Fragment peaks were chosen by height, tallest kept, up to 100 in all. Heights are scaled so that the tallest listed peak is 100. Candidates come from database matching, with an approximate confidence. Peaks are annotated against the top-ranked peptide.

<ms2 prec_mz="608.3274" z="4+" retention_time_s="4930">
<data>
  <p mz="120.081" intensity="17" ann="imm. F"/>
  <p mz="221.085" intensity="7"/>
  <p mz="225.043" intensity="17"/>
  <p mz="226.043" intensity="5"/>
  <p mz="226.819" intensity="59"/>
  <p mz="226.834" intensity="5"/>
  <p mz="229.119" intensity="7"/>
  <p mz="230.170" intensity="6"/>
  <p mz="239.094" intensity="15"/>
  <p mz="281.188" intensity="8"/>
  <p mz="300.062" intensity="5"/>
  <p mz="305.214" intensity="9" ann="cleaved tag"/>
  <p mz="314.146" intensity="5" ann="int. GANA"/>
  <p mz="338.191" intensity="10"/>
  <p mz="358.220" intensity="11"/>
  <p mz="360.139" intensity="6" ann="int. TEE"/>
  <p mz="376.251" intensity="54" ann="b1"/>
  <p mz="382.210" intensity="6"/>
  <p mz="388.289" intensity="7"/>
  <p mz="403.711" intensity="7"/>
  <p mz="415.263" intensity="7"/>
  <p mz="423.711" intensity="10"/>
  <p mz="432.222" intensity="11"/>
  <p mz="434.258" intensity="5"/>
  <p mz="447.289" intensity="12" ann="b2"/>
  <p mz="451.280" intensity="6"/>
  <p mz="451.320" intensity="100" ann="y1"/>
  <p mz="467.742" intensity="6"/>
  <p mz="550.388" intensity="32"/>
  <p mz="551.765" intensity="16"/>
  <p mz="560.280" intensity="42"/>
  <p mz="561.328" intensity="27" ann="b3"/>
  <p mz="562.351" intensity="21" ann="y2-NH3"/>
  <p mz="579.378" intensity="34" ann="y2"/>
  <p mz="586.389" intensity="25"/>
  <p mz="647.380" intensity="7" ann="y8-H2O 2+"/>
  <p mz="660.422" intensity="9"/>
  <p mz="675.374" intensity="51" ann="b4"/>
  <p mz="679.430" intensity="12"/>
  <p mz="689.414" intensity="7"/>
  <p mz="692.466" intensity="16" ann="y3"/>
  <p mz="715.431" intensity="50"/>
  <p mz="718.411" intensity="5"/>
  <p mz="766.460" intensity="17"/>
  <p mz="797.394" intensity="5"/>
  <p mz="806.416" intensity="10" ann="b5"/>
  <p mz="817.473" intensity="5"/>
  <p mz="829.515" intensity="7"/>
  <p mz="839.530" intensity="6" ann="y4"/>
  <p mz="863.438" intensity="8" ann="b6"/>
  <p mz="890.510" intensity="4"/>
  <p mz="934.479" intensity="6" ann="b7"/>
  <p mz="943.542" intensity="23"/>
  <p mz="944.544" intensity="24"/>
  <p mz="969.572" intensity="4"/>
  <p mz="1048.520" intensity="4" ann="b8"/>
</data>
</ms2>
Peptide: [+304.2071]-AANNMGANALTEEFLQK[+304.2071]
How sure: 0.50
Lower-ranked matches: [+304.2071]-AANNMGANAITEEFLQK[+304.2071] (0.50)
Leucine and isoleucine cannot be told apart here.
Observed mass: 2429.280 Da
Looks chimeric with: [+304.2071]-APLELDLSEVK[+304.2071], charge 3, m/z 608.03; its peaks: y2 550.388, b3 586.389, y3 679.430, b4 715.431, y4 766.460, b6 943.542

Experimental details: Sampled organism(s): Bdellovibrio bacteriovorus HD100. Recorded for this sample: strain: HD100 and K-12 MG1655; material: cell pellet; genotype: wild type; medium: Ca/HEPES buffer. The peptides result from digestion with trypsin. The measurements were made on Orbitrap Fusion Lumos.